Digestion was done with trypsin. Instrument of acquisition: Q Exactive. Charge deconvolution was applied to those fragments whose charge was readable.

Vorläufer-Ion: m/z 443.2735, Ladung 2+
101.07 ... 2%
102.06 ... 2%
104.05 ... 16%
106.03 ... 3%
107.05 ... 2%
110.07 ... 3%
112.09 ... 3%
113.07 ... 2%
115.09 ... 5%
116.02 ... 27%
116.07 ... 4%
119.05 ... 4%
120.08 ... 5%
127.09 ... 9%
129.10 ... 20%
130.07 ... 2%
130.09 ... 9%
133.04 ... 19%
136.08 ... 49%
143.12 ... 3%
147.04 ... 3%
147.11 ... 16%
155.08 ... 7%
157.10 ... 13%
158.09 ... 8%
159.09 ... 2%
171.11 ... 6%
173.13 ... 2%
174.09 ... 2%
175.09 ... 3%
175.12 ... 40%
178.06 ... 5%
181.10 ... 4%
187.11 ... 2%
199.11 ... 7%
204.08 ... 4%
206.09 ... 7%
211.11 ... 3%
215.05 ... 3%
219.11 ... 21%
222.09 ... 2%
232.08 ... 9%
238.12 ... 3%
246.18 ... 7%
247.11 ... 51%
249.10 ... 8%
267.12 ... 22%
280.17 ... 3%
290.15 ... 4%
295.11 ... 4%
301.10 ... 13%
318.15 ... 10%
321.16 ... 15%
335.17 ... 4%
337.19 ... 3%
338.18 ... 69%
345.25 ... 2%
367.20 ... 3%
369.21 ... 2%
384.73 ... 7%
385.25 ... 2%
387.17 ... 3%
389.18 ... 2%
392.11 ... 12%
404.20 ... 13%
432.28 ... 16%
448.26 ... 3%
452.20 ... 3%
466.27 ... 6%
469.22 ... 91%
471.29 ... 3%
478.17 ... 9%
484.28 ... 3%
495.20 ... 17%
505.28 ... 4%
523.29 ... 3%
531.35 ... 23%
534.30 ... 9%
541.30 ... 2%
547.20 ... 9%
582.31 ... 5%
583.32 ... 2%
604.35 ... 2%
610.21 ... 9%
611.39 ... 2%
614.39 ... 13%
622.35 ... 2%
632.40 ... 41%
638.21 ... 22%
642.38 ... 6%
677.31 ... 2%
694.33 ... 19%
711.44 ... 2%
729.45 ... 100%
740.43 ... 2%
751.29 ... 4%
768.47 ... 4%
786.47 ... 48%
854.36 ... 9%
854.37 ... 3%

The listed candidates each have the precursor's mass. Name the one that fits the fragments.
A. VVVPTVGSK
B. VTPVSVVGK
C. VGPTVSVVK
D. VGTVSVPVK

C, that is, VGPTVSVVK. Matched b and y ions by option: 2 for A, 3 for B, 10 for C and 5 for D.

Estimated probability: 0.99
Fragment matches:
mz,ion
129.10,a2
130.09,y1-NH3
147.11,y1
157.10,b2
246.18,y2
337.19,b4-H2O
345.25,y3
384.73,y8-H2O 2+
385.25,int VSVV
432.28,y4
484.28,int PTVSV
523.29,b6-H2O
531.35,y5
541.30,b6
614.39,y6-H2O
622.35,b7-H2O
632.40,y6
711.44,y7-H2O
729.45,y7
768.47,y8-H2O
786.47,y8